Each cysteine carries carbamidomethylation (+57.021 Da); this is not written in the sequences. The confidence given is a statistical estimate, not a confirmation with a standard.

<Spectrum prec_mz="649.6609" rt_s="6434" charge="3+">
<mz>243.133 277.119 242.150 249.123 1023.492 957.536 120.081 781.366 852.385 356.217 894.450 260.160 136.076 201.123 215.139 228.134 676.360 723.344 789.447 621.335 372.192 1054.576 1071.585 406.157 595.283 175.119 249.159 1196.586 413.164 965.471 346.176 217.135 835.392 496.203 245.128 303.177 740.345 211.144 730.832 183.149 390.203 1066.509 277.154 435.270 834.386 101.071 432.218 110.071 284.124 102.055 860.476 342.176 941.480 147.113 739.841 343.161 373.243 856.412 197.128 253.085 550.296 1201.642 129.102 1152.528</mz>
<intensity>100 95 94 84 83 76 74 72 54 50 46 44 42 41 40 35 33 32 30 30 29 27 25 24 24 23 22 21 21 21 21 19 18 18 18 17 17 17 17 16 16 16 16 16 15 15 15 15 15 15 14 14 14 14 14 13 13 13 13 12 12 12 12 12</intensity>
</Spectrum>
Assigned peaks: 175.12: y1 +R, 303.18: y2 +Q, 432.22: y3 +E, 595.28: y4 +Y, 723.34: y5 +Q, 852.39: y6 +E, 965.47: y7 +L, 1066.51: y8 +T, 739.84: y12++, 243.13: b2 +LE, 356.22: b3 +I, 730.83: y12-H2O++, 215.14: a2, 284.12: PGE internal, 413.16: PGEE internal, 101.07: imm Q, 102.06: imm E, 136.08: imm Y, 740.35: y12++ iso1
Candidate peptides:
* LEIIPGEETLEQYEQR - firm, 99%
PTMs: none
Chemical formula: C85H135N21O31
Intensity explained: 29%
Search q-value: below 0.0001
Precursor neutral mass: 1945.961 Da
Order not shown by the fragments: L1-E2, P5-E8

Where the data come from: The digestion used trypsin. Fragmentation by HCD.